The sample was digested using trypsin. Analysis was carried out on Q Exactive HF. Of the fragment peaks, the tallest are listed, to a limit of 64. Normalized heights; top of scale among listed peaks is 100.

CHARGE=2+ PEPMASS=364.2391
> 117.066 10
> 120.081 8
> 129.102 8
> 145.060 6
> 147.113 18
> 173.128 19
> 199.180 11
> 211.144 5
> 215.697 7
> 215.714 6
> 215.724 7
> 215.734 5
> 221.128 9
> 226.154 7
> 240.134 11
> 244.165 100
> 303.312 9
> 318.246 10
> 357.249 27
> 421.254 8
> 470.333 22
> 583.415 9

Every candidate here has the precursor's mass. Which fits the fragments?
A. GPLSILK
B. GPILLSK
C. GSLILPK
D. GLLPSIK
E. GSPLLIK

Candidate C. Counting the matched b and y ions gives 1 for A, 1 for B, 6 for C, 1 for D and 3 for E.

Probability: 0.99
Annotation: y1 147.113, y2 244.165, y3 357.249, y4 470.333, y5 583.415, b2 145.060, y1-H2O 129.102, y2-H2O 226.154, b3-H2O 240.134, a2 117.066, int(LP) 211.144